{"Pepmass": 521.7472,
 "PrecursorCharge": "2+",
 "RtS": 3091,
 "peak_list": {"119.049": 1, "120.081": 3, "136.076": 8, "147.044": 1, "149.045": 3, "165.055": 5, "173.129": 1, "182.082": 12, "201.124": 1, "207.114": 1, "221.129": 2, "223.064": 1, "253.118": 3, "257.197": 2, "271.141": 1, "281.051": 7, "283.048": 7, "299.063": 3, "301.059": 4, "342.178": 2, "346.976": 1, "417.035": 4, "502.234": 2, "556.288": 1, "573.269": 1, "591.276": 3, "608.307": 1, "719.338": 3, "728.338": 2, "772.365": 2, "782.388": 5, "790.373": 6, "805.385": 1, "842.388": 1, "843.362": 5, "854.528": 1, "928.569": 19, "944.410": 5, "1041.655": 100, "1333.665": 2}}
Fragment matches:
- y1 +Y, 182.082
- y2 +A, 253.118
- b6, 591.276
- b7 +Q, 719.338
- b8 +A, 790.373
- b5-18, 502.234
- b6-18, 573.269
- b8-18, 772.365
- a2, 221.129
- imm(F), 120.081
- imm(Y), 136.076
Match: FTEAAAQAAY (90%)
Modified residues: none
Elemental formula: C47H67N11O16
Calculated monoisotopic mass: 1041.4767 Da
Mass error: +3.0 ppm
Observed mass: 1041.480 Da

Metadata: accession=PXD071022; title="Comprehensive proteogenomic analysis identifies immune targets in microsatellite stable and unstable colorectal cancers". The biological source of the sample is Homo sapiens. Sample conditions: material: primary tumor tissue (colon); clinical group: colorectal signet ring cell carcinoma; extract: HLA class I peptides (W6/32 immunoprecipitation). Peptides analyzed as is, no protease digest. The measurements were made on Orbitrap Ascend.